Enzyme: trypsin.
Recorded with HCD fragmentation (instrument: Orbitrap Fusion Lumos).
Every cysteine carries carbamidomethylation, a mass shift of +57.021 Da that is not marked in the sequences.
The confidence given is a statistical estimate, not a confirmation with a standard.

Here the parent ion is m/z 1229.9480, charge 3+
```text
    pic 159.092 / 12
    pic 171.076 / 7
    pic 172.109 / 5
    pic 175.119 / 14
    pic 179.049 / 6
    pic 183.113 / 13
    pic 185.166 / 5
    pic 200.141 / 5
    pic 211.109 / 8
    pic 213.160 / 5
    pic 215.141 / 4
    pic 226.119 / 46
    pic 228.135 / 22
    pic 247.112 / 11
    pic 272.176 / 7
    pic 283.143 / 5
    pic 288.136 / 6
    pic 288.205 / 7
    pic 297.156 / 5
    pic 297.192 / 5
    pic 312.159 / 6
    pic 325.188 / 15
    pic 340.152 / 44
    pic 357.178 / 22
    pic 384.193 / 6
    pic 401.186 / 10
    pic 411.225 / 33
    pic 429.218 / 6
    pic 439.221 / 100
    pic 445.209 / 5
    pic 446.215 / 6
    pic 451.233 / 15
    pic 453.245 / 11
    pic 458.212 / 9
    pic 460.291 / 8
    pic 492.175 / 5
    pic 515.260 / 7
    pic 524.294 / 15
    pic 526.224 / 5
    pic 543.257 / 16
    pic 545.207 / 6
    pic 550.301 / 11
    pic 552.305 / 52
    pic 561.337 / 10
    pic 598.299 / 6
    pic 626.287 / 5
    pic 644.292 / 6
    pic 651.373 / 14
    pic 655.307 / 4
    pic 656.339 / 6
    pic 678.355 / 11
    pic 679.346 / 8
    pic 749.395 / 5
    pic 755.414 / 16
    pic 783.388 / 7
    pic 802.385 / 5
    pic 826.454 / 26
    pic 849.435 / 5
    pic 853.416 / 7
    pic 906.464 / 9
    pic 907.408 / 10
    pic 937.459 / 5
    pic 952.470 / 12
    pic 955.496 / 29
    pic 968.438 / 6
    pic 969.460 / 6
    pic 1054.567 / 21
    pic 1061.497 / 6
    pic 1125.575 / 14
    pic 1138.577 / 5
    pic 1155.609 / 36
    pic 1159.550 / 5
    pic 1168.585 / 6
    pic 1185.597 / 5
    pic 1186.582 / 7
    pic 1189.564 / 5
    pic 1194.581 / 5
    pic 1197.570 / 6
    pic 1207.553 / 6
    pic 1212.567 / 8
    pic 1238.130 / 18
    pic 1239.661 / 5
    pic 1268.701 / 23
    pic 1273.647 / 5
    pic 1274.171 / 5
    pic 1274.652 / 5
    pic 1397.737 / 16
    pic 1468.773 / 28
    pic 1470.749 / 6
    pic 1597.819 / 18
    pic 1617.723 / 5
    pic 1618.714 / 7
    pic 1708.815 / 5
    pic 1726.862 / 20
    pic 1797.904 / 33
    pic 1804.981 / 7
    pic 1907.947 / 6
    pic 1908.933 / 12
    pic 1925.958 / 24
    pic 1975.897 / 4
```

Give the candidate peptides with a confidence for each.
#1 [Gln->pyro-Glu]-QVEVIVDTGAM[Oxidation]APGAPQVQAEEAELTVEAGHTATLR | secure, 99%

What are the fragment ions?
{"b4": 439.221, "b5": 552.305, "int PQ": 226.119, "b3": 340.152, "y11": 1155.609, "a4": 411.225, "y17": 1797.904, "y9": 955.496, "y14": 1468.773, "y8": 826.454, "y18": 1925.958, "y12": 1268.701, "int VEAG": 357.178, "int QV": 228.135, "y10": 1054.567, "y16": 1726.862, "y24++": 1238.130, "y15": 1597.819, "y13": 1397.737, "y7": 755.414, "int PGAPQ": 451.233, "int PQV": 325.188, "y21++": 1125.575, "y1": 175.119, "b6": 651.373, "a2": 183.113, "y18-NH3": 1908.933, "int PQVQ": 453.245, "int PGAPQV": 550.301, "y5": 561.337, "b9-H2O": 906.464, "b2": 211.109, "y4": 460.291, "y2": 288.205, "y18-H2O": 1907.947, "a3": 312.159, "int VI-CO": 185.166, "int APQ": 297.156, "int VI": 213.160, "y11-NH3": 1138.577, "int QV-CO": 200.141, "y25++": 1273.647, "b8-H2O": 849.435, "int LT": 215.141}